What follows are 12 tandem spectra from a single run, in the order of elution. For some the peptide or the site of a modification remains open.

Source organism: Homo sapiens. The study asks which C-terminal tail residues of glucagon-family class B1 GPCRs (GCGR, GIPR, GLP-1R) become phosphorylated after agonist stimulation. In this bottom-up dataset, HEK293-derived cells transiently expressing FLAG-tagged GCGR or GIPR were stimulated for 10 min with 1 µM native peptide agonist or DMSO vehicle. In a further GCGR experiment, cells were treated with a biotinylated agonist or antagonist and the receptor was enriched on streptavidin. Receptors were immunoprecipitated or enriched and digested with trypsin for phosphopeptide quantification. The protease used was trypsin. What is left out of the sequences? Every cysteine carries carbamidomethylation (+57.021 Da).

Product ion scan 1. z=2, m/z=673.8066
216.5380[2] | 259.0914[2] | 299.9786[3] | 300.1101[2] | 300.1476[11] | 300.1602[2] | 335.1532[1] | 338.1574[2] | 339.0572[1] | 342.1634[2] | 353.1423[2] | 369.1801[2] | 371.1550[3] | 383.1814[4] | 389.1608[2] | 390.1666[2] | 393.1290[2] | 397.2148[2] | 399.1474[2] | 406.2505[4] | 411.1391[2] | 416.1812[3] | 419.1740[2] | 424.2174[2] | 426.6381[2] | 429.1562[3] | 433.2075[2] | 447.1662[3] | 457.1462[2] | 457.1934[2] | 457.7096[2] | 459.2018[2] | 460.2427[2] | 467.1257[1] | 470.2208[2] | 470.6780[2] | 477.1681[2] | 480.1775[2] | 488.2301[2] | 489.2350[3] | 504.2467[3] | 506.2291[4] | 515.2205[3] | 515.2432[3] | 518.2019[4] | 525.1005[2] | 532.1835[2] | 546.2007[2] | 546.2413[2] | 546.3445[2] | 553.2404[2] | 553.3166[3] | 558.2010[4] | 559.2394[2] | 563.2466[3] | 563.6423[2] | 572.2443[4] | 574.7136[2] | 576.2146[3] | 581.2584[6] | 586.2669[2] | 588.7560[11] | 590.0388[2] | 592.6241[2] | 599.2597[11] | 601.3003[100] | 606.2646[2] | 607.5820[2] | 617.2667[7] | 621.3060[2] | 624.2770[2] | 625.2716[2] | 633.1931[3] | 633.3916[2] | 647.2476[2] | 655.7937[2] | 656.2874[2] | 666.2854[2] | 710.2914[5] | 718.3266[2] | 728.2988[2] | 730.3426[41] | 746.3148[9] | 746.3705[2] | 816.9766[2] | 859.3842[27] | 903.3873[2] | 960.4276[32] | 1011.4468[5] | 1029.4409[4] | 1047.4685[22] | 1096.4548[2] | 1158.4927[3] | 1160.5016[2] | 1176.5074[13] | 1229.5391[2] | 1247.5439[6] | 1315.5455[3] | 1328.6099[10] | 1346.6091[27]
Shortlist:
1. VAESTEEPAGSNR	very high, 99%
Matched intensity: 66%
Protein: Homocysteine-responsive endoplasmic reticulum-resident ubiquitin-like domain member 1 protein (HERPUD1, Q15011)
Species: Homo sapiens
Annotation: 433.2075 y4, 504.2467 y5, 601.3003 y6, 730.3426 y7, 859.3842 y8, 960.4276 y9, 1047.4685 y10, 1176.5074 y11, 588.7560 y11^2, 1247.5439 y12, 624.2770 y12^2, 300.1476 b3, 488.2301 b5, 617.2667 b6, 746.3148 b7, 416.1812 y4-17, 1029.4409 y10-18, 515.2205 y10-18^2, 1158.4927 y11-18, 1229.5391 y12-18, 369.1801 b4-18, 470.2208 b5-18, 599.2597 b6-18, 728.2988 b7-18, 1346.6091 p, 259.0914 int. EE, 389.1608 int. AEST, 447.1662 int. ESTE

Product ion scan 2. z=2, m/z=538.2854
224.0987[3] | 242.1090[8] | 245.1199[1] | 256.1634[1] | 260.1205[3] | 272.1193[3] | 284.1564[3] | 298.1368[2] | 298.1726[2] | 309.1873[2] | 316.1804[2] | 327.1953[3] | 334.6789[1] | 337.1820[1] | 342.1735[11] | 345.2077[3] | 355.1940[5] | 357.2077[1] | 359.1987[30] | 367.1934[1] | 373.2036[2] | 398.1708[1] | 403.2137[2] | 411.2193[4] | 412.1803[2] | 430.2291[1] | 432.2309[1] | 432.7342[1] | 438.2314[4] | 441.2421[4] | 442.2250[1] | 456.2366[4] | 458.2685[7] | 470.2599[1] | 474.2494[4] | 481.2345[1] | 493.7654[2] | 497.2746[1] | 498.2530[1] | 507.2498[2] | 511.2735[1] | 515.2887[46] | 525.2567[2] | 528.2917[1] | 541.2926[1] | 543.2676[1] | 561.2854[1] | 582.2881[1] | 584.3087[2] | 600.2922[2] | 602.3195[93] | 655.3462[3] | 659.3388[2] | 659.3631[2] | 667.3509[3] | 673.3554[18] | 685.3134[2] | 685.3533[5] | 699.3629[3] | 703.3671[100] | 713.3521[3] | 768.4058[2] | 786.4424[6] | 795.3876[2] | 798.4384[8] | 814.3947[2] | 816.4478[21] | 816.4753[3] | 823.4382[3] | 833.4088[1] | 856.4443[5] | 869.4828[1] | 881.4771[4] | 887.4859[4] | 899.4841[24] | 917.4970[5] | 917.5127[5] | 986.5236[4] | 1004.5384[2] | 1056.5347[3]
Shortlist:
1. TSTLASGVPSR	very high, 99%
Matched intensity: 48%
Annotation: 359.1987 y3, 458.2685 y4, 515.2887 y5, 602.3195 y6, 673.3554 y7, 337.1820 y7^2, 786.4424 y8, 887.4859 y9, 403.2137 b4, 474.2494 b5, 561.2854 b6, 245.1199 y2-17, 342.1735 y3-17, 441.2421 y4-17, 497.2746 y5-18, 584.3087 y6-18, 655.3462 y7-18, 869.4828 y9-18, 272.1193 b3-18, 456.2366 b5-18, 543.2676 b6-18, 600.2922 b7-18, 699.3629 b8-18, 284.1564 int. VPS, 373.2036 int. STLA

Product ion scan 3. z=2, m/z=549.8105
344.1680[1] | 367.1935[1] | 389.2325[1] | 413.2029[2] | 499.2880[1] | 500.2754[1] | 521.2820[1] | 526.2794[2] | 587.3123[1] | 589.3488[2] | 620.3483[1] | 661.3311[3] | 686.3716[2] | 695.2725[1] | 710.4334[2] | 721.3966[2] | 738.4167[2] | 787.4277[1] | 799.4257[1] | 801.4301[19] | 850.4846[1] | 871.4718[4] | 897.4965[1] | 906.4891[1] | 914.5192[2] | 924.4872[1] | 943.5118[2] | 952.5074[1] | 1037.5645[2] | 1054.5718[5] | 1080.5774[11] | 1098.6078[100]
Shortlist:
1. RAPLAAGTWR	high, 90%
Matched intensity: 10%
Protein: Melanoma-associated antigen D1 (MAGED1, Q9Y5V3)
Species: Homo sapiens
Annotation: 661.3311 y6, 871.4718 y8, 738.4167 b8, 924.4872 b9, 344.1680 y2-17, 620.3483 b7-17, 721.3966 b8-17, 906.4891 b9-18, 710.4334 a8

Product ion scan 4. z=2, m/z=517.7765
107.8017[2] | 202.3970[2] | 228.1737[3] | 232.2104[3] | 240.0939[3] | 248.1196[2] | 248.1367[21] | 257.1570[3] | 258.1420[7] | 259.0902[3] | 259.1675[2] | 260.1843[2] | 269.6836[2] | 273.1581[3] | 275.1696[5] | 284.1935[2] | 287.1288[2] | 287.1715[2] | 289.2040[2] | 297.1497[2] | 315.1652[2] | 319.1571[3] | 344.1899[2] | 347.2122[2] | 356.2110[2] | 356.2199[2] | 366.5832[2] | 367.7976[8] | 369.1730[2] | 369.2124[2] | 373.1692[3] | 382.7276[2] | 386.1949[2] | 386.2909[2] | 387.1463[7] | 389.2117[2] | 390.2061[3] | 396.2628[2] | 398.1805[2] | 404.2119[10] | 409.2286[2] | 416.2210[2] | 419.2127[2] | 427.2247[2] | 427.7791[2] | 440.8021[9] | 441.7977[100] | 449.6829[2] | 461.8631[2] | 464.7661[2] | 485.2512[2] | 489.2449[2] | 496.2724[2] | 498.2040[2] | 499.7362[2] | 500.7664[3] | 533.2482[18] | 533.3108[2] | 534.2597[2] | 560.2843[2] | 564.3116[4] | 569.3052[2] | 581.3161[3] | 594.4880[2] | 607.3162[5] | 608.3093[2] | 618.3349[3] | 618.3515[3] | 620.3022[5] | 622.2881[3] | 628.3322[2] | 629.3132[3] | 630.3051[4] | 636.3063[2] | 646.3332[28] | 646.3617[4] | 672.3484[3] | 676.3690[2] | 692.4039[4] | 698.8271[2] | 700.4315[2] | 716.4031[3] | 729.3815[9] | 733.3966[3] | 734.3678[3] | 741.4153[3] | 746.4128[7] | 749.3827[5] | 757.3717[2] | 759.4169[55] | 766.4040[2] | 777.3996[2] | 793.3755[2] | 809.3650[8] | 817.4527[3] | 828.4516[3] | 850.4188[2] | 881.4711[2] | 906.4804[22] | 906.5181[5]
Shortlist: unassigned

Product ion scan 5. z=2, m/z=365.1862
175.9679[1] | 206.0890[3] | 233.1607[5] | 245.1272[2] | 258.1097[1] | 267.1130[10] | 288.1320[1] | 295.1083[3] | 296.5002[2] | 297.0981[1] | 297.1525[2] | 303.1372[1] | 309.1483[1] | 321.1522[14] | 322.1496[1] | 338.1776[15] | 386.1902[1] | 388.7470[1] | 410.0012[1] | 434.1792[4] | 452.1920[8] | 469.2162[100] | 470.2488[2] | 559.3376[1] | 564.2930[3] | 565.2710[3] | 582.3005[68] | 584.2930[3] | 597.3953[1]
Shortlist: no confident match

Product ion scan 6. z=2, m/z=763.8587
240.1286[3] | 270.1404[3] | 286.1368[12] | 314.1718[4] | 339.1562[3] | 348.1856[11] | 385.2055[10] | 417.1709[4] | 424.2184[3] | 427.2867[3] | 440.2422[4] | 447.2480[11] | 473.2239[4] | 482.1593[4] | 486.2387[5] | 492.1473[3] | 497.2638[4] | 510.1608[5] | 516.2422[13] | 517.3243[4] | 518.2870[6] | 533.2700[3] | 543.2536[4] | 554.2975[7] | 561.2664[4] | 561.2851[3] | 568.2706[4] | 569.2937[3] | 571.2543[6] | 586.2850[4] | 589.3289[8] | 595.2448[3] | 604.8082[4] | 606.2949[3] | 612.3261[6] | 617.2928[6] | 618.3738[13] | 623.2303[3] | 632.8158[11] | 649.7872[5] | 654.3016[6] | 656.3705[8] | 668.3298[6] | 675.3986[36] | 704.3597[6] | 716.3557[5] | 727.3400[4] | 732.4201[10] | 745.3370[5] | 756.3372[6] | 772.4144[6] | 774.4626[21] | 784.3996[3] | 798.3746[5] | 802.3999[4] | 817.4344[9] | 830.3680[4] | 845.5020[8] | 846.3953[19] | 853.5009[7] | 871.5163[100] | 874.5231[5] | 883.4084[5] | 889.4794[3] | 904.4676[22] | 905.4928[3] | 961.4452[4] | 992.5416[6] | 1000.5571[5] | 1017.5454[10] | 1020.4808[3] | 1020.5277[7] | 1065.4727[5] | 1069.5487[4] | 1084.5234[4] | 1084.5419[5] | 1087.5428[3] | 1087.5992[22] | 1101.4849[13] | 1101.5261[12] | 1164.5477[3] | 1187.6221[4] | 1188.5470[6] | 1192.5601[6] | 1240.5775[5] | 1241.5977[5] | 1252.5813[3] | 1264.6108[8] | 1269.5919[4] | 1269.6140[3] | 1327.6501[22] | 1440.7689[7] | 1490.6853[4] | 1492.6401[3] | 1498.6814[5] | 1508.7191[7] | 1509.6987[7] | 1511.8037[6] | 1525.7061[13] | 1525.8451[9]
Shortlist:
1. FDSCLSDLAAVSNK	high, 90%
Matched intensity: 13%
Protein: Conserved oligomeric Golgi complex subunit 4 (COG4, Q9H9E3)
Species: Homo sapiens
Annotation: 348.1856 y3, 447.2480 y4, 518.2870 y5, 589.3289 y6, 817.4344 y8, 904.4676 y9, 1017.5454 y10, 1264.6108 y12, 632.8158 y12^2, 510.1608 b4, 492.1473 b4-18

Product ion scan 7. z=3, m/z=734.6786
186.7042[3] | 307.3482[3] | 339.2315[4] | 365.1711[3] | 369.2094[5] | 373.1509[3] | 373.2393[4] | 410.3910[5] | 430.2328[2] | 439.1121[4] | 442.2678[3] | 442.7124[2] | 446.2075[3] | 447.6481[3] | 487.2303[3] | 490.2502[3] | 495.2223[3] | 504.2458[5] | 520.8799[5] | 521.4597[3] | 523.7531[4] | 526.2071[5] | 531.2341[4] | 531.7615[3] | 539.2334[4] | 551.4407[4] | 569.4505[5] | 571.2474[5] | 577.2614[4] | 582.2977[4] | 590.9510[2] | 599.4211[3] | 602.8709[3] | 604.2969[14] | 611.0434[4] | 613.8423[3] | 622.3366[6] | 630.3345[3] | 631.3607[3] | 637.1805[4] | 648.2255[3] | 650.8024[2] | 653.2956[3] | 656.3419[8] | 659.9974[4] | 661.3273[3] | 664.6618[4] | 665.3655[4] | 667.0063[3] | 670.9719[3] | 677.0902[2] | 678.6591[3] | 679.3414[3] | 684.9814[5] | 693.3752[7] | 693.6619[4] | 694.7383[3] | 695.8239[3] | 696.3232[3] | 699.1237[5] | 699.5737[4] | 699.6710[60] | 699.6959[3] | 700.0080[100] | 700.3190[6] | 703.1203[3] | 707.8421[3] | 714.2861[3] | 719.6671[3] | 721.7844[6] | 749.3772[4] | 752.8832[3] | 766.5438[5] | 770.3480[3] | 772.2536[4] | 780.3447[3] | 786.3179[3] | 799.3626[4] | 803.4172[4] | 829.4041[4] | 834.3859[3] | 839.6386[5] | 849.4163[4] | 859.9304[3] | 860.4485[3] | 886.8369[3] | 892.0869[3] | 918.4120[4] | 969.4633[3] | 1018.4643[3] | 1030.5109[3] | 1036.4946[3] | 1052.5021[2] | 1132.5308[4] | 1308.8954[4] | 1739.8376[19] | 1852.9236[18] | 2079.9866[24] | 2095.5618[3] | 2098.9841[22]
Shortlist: none found

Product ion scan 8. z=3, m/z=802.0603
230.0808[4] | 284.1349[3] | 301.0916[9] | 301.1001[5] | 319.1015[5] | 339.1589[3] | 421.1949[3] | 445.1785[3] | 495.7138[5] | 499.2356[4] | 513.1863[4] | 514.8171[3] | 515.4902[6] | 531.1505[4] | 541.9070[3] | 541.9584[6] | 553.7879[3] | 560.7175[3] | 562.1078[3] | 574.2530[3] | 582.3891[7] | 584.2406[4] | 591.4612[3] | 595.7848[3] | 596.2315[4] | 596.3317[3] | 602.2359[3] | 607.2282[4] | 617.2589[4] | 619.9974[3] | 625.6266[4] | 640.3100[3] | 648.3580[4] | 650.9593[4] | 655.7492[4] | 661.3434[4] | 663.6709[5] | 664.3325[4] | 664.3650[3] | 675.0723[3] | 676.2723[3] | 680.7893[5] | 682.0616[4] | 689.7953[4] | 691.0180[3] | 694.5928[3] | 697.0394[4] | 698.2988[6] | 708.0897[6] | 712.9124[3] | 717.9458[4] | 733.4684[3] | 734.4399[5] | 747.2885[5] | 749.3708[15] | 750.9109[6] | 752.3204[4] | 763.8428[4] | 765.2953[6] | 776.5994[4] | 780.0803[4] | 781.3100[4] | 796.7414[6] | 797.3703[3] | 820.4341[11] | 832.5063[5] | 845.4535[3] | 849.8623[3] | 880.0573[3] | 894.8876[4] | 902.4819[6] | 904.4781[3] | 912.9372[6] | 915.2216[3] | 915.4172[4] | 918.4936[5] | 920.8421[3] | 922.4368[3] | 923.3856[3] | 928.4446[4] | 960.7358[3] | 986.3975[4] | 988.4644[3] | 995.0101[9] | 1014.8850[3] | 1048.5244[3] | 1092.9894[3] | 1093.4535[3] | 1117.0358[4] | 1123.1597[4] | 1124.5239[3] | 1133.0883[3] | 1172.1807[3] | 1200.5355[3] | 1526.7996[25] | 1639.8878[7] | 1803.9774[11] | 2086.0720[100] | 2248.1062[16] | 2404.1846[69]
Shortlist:
1. ASCPWYLPWHHHVAAGFVLR	high, 90%
Matched intensity: 44%
Protein: Gastric inhibitory polypeptide receptor (GIPR, P48546)
Species: Homo sapiens
Annotation: 832.5063 y8, 1526.7996 y13, 1639.8878 y14, 820.4341 y14^2, 995.0101 y16^2, 2086.0720 y17, 749.3708 y18^3, 319.1015 b3, 602.2359 b5, 765.2953 b6, 301.1001 b3-18, 747.2885 b6-18, 2404.1846 p, 421.1949 int. PWH, 607.2282 int. CPWY

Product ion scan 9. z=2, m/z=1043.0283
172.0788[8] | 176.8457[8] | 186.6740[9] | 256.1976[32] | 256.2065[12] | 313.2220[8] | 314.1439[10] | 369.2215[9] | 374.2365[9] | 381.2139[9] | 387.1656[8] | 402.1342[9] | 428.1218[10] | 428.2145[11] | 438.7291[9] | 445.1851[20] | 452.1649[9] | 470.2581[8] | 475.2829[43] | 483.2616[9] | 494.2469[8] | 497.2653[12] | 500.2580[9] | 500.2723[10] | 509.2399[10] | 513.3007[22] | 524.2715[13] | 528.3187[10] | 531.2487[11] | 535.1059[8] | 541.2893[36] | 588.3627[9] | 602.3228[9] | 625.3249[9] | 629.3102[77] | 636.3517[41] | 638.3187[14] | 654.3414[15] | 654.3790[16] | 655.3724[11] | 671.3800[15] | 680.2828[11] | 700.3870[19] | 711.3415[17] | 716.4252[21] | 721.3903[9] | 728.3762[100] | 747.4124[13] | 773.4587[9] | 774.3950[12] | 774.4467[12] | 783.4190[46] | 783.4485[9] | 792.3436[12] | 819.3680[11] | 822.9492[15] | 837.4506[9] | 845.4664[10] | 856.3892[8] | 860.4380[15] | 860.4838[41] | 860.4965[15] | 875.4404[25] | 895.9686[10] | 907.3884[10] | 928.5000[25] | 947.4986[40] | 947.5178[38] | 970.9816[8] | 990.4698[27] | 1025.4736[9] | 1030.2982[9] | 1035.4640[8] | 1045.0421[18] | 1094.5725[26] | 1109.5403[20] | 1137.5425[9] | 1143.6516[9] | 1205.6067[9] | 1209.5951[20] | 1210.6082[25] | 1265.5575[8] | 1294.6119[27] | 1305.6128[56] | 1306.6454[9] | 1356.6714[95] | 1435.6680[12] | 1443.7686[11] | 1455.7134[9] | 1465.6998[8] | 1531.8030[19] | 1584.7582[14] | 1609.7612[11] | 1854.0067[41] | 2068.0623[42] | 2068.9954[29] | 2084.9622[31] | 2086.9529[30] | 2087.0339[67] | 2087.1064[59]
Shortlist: unassigned

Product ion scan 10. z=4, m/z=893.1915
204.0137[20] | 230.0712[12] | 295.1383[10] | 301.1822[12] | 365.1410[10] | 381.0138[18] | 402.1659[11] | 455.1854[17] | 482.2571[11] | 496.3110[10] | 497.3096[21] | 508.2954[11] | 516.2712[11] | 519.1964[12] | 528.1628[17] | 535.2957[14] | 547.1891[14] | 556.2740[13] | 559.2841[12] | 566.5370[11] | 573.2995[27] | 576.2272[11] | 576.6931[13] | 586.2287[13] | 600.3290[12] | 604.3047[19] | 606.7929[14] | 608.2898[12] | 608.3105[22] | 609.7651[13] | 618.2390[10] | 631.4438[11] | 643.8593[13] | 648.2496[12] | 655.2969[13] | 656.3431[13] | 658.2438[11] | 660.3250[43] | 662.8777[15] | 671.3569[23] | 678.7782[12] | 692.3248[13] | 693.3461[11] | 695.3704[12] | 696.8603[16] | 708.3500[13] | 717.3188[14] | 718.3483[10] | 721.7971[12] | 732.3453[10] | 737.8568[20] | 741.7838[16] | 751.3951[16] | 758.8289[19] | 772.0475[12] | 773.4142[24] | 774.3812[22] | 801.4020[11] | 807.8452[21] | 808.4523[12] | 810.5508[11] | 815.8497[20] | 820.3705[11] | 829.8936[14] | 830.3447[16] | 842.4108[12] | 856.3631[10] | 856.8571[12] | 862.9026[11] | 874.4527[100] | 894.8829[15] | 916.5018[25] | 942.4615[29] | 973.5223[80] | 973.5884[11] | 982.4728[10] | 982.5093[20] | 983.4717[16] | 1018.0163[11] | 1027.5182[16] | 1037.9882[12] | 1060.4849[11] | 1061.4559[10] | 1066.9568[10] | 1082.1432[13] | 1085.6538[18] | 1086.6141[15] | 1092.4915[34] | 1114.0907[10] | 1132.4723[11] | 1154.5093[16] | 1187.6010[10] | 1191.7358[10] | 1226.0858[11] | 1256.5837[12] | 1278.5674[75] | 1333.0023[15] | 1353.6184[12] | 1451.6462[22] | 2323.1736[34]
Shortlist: no confident match

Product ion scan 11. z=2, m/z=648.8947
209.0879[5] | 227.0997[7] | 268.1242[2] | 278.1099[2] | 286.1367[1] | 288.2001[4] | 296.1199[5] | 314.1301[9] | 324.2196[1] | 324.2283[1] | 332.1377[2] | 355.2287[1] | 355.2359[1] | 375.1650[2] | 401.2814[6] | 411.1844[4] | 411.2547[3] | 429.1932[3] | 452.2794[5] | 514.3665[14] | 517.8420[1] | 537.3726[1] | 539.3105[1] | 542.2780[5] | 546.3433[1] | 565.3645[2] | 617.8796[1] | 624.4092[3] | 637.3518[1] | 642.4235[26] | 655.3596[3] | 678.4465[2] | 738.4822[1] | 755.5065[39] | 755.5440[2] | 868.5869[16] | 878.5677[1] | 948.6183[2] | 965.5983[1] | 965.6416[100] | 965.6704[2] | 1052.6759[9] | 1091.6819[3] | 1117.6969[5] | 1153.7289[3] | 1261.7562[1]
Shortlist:
1. (ac)-TTSPILQLLLR	very high, 99%
Matched intensity: 86%
Protein: Gastric inhibitory polypeptide receptor (GIPR, P48546)
Species: Homo sapiens
Annotation: 288.2001 y2, 401.2814 y3, 514.3665 y4, 642.4235 y5, 755.5065 y6, 868.5869 y7, 965.6416 y8, 1052.6759 y9, 1153.7289 y10, 429.1932 b4, 542.2780 b5, 655.3596 b6, 738.4822 y6-17, 948.6183 y8-17, 227.0997 b2-18, 314.1301 b3-18, 411.1844 b4-18, 637.3518 b6-18, 268.1242 int. TSP-18, 286.1367 int. TSP, 355.2287 int. ILQ, 411.2547 int. SPIL, 452.2794 int. PILQ, 565.3645 int. PILQL, 678.4465 int. PILQLL

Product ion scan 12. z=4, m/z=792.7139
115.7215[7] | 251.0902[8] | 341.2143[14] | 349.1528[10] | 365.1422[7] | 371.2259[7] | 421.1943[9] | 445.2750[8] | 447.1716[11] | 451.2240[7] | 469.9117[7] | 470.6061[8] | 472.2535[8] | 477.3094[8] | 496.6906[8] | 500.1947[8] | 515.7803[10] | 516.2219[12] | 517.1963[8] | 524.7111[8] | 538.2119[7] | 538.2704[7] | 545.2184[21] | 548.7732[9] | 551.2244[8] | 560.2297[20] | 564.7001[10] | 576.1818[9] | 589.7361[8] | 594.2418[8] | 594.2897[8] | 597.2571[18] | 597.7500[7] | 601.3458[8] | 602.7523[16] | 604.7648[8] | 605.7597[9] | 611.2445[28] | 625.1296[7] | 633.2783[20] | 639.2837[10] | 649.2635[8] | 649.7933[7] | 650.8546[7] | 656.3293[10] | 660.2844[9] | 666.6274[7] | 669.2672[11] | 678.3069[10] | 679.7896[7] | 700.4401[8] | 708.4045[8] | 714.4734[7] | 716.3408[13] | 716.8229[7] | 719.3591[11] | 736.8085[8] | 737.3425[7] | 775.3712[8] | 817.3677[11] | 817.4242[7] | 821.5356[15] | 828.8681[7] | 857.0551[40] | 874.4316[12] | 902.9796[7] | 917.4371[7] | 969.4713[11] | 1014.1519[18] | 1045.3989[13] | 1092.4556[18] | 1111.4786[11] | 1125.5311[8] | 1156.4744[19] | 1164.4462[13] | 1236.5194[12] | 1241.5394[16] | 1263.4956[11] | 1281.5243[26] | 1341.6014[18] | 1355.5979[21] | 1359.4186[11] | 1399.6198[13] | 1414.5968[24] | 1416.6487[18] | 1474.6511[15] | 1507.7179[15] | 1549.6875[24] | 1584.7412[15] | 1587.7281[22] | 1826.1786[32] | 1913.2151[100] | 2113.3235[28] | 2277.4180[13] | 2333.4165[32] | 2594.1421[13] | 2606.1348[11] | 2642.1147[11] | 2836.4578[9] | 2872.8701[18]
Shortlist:
1. LQVMYTVGYSLSLATLLLALLILSLFRR	high, 90%
Matched intensity: 23%
Protein: Gastric inhibitory polypeptide receptor (GIPR, P48546)
Species: Homo sapiens
Annotation: 714.4734 y12^2, 821.5356 y14^2, 857.0551 y15^2, 1826.1786 y16, 1913.2151 y17, 2113.3235 y19, 2333.4165 y21, 341.2143 b3, 472.2535 b4, 817.4242 b7-18, 874.4316 b8-18, 1125.5311 b10-17